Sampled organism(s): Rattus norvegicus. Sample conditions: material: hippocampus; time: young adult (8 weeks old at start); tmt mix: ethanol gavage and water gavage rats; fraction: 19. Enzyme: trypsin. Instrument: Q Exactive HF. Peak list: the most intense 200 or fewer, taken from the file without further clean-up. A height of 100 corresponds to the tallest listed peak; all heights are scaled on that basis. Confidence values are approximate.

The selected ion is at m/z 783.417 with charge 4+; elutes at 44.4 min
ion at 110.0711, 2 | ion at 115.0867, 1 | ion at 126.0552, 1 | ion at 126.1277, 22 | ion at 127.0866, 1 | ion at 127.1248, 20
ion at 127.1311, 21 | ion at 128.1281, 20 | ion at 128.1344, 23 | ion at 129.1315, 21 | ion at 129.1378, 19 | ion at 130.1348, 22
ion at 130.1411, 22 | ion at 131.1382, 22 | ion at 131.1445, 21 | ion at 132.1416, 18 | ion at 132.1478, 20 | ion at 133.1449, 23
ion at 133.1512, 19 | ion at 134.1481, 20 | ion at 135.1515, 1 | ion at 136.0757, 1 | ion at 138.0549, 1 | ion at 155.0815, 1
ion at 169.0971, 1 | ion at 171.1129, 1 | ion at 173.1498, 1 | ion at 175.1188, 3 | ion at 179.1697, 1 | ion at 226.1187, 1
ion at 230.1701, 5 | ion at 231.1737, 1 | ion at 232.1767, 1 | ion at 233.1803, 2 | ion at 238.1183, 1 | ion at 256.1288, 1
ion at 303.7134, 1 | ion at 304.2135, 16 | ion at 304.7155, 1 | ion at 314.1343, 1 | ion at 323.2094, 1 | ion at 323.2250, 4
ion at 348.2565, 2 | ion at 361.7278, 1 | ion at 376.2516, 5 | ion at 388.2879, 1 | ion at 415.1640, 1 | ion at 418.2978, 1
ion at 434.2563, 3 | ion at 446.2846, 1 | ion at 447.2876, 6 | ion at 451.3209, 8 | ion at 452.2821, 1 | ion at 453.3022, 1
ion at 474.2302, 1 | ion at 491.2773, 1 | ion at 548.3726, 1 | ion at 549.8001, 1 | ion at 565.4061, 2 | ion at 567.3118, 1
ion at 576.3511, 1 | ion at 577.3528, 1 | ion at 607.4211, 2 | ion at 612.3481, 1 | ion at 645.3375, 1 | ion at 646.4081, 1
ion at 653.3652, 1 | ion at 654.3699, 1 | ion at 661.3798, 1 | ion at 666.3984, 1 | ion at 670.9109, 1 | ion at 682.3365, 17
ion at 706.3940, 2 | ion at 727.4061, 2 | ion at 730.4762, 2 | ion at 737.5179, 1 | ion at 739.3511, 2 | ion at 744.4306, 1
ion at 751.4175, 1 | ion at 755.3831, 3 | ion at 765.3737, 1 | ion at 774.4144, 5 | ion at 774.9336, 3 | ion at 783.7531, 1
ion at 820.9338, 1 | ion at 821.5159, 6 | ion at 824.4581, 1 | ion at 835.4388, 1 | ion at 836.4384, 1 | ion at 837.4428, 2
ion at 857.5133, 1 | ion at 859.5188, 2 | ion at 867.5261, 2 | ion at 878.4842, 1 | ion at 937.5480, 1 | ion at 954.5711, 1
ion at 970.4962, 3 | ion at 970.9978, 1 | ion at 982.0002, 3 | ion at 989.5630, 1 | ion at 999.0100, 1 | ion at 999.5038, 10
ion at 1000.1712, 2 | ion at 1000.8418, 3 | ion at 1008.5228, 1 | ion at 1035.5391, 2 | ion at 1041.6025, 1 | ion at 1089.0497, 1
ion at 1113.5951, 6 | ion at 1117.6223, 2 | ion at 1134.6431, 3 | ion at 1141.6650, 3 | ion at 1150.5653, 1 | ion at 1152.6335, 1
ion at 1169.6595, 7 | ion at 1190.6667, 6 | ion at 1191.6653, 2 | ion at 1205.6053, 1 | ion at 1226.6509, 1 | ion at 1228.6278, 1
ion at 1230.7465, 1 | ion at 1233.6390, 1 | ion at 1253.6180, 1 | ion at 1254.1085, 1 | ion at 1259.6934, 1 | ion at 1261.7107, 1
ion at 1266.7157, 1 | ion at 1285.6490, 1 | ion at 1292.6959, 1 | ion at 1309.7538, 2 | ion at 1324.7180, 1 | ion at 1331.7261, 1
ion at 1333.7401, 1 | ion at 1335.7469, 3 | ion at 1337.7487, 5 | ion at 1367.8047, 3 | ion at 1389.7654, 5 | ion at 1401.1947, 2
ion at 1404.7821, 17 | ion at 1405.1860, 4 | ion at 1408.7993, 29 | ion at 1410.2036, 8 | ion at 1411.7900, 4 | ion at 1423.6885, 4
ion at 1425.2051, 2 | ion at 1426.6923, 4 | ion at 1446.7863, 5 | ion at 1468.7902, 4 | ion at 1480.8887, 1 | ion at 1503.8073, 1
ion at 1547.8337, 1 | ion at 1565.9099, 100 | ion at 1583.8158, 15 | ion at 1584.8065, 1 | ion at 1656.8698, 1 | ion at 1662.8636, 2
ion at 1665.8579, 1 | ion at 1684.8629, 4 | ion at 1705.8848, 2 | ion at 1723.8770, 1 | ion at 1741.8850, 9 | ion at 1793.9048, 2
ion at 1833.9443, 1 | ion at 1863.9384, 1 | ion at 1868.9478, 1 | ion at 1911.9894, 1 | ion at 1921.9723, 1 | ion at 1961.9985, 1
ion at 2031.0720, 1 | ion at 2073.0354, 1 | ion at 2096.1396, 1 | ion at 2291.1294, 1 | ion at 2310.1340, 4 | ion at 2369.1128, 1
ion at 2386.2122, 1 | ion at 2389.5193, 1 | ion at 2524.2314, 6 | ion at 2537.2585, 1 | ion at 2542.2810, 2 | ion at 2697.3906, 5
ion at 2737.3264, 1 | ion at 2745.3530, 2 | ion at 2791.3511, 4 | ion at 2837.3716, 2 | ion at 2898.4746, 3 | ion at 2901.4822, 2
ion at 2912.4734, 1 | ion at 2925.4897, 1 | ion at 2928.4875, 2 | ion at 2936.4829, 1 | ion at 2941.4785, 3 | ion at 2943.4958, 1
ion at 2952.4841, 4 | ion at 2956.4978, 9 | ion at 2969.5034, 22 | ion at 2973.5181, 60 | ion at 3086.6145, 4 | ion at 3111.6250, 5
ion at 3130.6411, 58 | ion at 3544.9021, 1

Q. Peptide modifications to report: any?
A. Yes, the following: a TMTpro tag on the N-terminus and a TMTpro tag on K23.

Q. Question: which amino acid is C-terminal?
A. Arginine, written R.

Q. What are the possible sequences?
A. (tmtpro)-EGPRPLSQPAMDTGPTGPTDVDK(tmtpro)R
Posterior probability: 99%

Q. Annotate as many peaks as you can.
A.
tag reporter 126.1277
tag reporter 127.1248
tag reporter 127.1311
tag reporter 128.1281
tag reporter 128.1344
tag reporter 129.1315
tag reporter 129.1378
tag reporter 130.1348
tag reporter 130.1411
tag reporter 131.1382
tag reporter 131.1445
tag reporter 132.1416
tag reporter 132.1478
tag reporter 133.1449
tag reporter 133.1512
tag reporter 134.1481
tag reporter 135.1515
y1 175.1188
int TGP-H2O 238.1183
int TGP 256.1288
y2²⁺ 304.2135
y2²⁺ M+1 304.7155
int PTD 314.1343
y3²⁺ 361.7278
int PAMD 415.1640
b1 434.2563
b2 491.2773
y2 607.4211
b4-NH3 727.4061
b4 744.4306
y12²⁺ 774.4144
y4 821.5159
b5-NH3 824.4581
b6-NH3 937.5480
b6 954.5711
b16²⁺ 970.4962
b16²⁺ M+1 970.9978
b17²⁺ 999.0100
b7 1041.6025
y18²⁺ 1089.0497
y7-NH3 1117.6223
y7 1134.6431
a8 1141.6650
b8-NH3 1152.6335
b8 1169.6595
b22-H2O²⁺ 1253.6180
b9 1266.7157
a10 1309.7538
b10 1337.7487
y10 1389.7654
y11 1446.7863
b11 1468.7902
y12 1547.8337
b12 1583.8158
b12 M+1 1584.8065
a13 1656.8698
y13 1662.8636
b13 1684.8629
b14-H2O 1723.8770
b14 1741.8850
y14 1793.9048
b16-H2O 1921.9723
y16 1961.9985
y17-NH3 2073.0354
b20 2310.1340
b22 2524.2314
y23 2697.3906
prec 3130.6411

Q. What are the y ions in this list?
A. y1, y2, y3, y4, y7, y10, y11, y12, y13, y14, y16, y18 and y23.

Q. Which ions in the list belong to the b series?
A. b1, b2, b4, b6, b7, b8, b9, b10, b11, b12, b13, b14, b16, b17, b20 and b22.